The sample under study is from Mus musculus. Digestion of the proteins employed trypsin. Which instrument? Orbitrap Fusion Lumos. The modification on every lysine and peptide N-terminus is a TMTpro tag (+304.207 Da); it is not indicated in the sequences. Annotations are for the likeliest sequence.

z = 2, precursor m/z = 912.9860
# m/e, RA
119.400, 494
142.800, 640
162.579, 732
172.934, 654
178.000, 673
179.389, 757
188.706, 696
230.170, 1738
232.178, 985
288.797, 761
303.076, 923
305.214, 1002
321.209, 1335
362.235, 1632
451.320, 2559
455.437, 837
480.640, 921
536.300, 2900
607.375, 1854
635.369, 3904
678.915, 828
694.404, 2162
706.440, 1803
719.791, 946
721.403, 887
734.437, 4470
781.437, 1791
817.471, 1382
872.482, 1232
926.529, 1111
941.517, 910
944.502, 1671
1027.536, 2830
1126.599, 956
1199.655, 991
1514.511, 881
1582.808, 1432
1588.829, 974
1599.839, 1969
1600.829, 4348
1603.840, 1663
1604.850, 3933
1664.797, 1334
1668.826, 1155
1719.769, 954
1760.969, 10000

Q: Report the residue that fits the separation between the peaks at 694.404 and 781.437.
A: The separation is 87.033, consistent with serine (S) at residue mass 87.032.

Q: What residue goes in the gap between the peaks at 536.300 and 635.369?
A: The interval measures 99.069 and matches valine (V), residue mass 99.068.

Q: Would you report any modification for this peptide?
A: Yes, it carries oxidation on M6.

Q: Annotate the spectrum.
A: tag ion = 305.214, b1 = 362.235, y1 = 451.320, b3 = 536.300, a4 = 607.375, b4 = 635.369, y3 = 694.404, a5 = 706.440, b5 = 734.437, y4 = 781.437, b6-CH4SO = 817.471, y5 = 944.502, y6-CH4SO = 1027.536, y7-CH4SO = 1126.599

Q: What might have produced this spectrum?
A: GSSVVM(ox)YSNEK
Match confidence: 99%

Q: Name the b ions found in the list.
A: b1, b3, b4 and b5.

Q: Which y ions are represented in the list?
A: y1, y3, y4 and y5.